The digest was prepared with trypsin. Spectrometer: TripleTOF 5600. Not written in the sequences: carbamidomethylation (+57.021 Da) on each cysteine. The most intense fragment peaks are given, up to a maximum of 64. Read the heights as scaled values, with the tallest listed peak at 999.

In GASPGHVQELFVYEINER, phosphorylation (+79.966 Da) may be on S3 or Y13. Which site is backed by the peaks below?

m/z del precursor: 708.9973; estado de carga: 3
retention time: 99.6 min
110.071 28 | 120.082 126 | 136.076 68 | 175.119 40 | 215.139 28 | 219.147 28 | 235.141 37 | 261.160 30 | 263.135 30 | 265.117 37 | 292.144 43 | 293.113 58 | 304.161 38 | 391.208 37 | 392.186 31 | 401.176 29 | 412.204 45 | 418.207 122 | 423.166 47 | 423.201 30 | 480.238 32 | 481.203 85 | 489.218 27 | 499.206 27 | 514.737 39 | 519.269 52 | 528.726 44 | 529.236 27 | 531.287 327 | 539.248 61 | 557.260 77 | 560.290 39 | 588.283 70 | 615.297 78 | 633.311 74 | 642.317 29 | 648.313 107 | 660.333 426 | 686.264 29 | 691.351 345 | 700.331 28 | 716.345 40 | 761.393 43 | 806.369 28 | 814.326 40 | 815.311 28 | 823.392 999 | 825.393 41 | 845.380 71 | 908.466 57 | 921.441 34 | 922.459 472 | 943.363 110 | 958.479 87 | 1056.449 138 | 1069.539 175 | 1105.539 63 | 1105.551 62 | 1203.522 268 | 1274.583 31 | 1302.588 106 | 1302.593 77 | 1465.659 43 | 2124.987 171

The modification is on S3: GAS(+79.97)PGHVQELFVYEINER. When tested against y6 at 823.392, y7 at 922.459 and b11 at 1203.522, the placement at S3 holds and the placement at Y13 does not.

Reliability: high, 99%
Peak labels:
* 823.392 = y6
* 922.459 = y7
* 660.333 = y5
* 531.287 = y4
* 1203.522 = b11
* 1069.539 = y8
* 1056.449 = b10
* 120.082 = immonium F
* 418.207 = y3
* 943.363 = b9
* 648.313 = PGHVQE internal
* 1302.588 = b12
* 958.479 = b10-H3PO4
* 845.380 = b9-H3PO4
* 588.283 = b7-H3PO4
* 136.076 = immonium Y
* 1105.539 = b11-H3PO4
* 539.248 = FVYE internal
* 293.113 = YE internal
* 519.269 = PGHVQ internal
* 412.204 = y6++
* 528.726 = b10++
* 761.393 = y12-NH3++
* 1465.659 = b13
* 716.345 = b8-H3PO4
* 175.119 = y1
* 814.326 = b8
* 304.161 = y2
* 391.208 = PGHV internal
* 265.117 = YE-CO internal
* 1274.583 = a12
* 261.160 = LF internal
* 423.201 = b9-H3PO4++
* 401.176 = y3-NH3
* 686.264 = b7
* 642.317 = y5-H2O
* 110.071 = immonium H
* 806.369 = y6-NH3
* 489.218 = b6-H3PO4